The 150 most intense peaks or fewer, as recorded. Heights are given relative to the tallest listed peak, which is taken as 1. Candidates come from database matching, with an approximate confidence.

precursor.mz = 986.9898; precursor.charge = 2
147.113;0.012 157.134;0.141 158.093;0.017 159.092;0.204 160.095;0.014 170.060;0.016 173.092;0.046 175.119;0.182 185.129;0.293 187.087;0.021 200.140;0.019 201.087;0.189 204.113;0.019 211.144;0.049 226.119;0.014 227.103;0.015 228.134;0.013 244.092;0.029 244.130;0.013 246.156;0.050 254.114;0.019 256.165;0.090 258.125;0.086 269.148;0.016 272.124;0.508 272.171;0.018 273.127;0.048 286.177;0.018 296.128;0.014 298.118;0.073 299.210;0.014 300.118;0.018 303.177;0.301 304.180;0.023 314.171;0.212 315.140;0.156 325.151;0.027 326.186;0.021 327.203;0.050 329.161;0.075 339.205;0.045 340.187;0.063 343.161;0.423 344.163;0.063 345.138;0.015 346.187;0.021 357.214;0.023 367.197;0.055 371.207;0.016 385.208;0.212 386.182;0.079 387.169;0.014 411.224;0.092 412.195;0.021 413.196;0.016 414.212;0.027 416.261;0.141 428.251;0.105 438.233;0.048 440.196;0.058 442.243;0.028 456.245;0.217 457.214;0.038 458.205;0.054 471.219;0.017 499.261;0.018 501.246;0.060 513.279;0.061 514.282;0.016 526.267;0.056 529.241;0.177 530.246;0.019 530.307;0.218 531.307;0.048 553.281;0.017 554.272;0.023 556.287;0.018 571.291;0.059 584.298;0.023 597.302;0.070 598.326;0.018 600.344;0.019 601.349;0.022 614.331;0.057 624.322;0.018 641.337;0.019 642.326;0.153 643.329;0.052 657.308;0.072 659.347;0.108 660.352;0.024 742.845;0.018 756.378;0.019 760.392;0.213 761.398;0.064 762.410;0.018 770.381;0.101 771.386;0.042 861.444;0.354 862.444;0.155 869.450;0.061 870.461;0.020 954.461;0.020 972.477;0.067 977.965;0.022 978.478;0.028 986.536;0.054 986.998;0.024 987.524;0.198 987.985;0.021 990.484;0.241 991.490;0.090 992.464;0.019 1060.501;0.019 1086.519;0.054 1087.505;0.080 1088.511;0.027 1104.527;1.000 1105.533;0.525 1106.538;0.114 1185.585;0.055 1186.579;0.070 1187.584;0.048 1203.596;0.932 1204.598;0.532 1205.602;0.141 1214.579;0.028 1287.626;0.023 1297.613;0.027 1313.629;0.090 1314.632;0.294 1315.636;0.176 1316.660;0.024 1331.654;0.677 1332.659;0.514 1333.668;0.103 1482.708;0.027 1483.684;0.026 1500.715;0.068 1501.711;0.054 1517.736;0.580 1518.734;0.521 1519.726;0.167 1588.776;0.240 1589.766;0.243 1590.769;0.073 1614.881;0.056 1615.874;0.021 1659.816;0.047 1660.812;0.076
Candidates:
1) IAEAAWQVNETTENIGAR, probability 0.99
Precursor error: +0.0 ppm
Matched intensity: 85%
Bonds covered: 16 of 17
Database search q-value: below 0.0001
Annotated peaks: y1+ +R at 175.119, y2+ +A at 246.156, y3+ +G at 303.177, y4+ +I at 416.261, y5+ +N at 530.307, y6+ +E at 659.347, y7+ +T at 760.392, y8+ +T at 861.444, y9+ +E at 990.484, y10+ +N at 1104.527, y11+ +V at 1203.596, y12+ +Q at 1331.654, y13+ +W at 1517.736, y14+ +A at 1588.776, y15+ +A at 1659.816, b2+ +IA at 185.129, b3+ +E at 314.171, b4+ +A at 385.208, b5+ +A at 456.245, b6+ +W at 642.326, b7+ +Q at 770.381, b8+ +V at 869.450, b12+ at 1314.632, y1-NH3+ at 158.093, y5-NH3+ at 513.279, y6-H2O+ at 641.337, y9-H2O+ at 972.477, y10-H2O+ at 1086.519, y10-NH3+ at 1087.505, y11-H2O+ at 1185.585, y11-NH3+ at 1186.579, y13-NH3+ at 1500.715, b4-H2O+ at 367.197, b5-H2O+ at 438.233, b12-NH3+ at 1297.613, a2+ at 157.134, a3+ at 286.177, a4+ at 357.214, a5+ at 428.251, a6+ at 614.331, AE-CO internal at 173.092, QV-CO internal at 200.140, AE internal at 201.087, QV internal at 228.134, NE internal at 244.092, AEA-H2O internal at 254.114, AW internal at 258.125, AEA internal at 272.124, VNE-H2O internal at 325.151, AAW internal at 329.161, VNE internal at 343.161, NET internal at 345.138, AWQ internal at 386.182, WQV internal at 414.212, EAAW internal at 458.205, QVNE internal at 471.219, immonium W at 159.092, immonium W 13C at 160.095, AEA internal 13C at 273.127, y3+ 13C at 304.180, VNE internal 13C at 344.163, y5-NH3+ 13C at 514.282, y5+ 13C at 531.307, b6+ 13C at 643.329, y6+ 13C at 660.352, y7+ 13C at 761.398, b7+ 13C at 771.386, y8+ 13C at 862.444, b8+ 13C at 870.461, y9+ 13C at 991.490, y10-NH3+ 13C at 1088.511, y10+ 13C at 1105.533, y10+ 13C2 at 1106.538, y11-NH3+ 13C at 1187.584, y11+ 13C at 1204.598, y11+ 13C2 at 1205.602, b12+ 13C at 1315.636, y12+ 13C at 1332.659, y12+ 13C2 at 1333.668, y13-NH3+ 13C at 1501.711, y13+ 13C at 1518.734, y13+ 13C2 at 1519.726, y14+ 13C at 1589.766, y14+ 13C2 at 1590.769, y15+ 13C at 1660.812

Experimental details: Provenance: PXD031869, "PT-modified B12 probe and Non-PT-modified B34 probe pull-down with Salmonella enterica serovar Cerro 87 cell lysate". Species of origin: Salmonella enterica subsp. enterica serovar Cerro. Sample conditions: strain: Cerro 87; material: cell lysate pull-down; medium: LB; treatment: PT-modified DNA probe B12 pull-down. Protein cleavage by trypsin. The spectra were recorded on Q Exactive.